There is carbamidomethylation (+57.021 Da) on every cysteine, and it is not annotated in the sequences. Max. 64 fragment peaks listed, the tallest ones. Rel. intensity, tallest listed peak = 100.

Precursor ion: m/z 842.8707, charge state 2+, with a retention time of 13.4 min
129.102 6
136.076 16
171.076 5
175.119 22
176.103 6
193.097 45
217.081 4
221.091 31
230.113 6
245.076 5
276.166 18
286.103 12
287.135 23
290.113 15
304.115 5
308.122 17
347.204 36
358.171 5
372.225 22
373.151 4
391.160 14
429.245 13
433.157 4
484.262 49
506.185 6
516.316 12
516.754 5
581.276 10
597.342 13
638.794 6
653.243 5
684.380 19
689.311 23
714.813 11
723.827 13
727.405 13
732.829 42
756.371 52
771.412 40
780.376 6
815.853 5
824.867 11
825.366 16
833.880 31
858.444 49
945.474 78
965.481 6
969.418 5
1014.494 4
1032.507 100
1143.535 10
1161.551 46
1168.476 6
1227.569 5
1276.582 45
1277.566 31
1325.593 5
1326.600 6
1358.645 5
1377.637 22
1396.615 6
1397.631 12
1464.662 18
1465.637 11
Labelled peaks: y1 175.119 | y2 276.166 | y3 347.204 | y4 484.262 | y5 597.342 | y6 684.380 | y7 771.412 | y8 858.444 | y9 945.474 | y10 1032.507 | y10++ 516.754 | y11 1161.551 | y11++ 581.276 | y12 1276.582 | y12++ 638.794 | y13 1377.637 | y13++ 689.311 | y14 1464.662 | y14++ 732.829 | b2 221.091 | b3 308.122 | b6 653.243 | y10-H2O 1014.494 | y11-H2O 1143.535 | y14-H2O++ 723.827 | b3-H2O 290.113 | b4-H2O 391.160 | b5-H2O 506.185 | a2 193.097 | prec-H2O++ 833.880 | internal TD 217.081 | internal DE 245.076 | internal STD-H2O 286.103 | internal STD 304.115 | internal STDE 433.157 | immonium Y 136.076
Putative peptide: GYSTDESSSSSLHATR
Certainty: 99%
Chemical formula: C67H105N21O30
Precursor error: -4.0 ppm
Matched intensity: 74%
Bond coverage: 14 of 15
Protein: RNA-binding protein FXR2 (FXR2, P51116)

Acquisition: Species sampled: Homo sapiens. Recorded for this sample: run type: fraction series; strain: MHCC97H; material: cells; health: hepatocellular carcinoma; method: Q Exactive, data-dependent LC-MS/MS; fraction: fraction 17. Tandem mass spectra were obtained by HCD.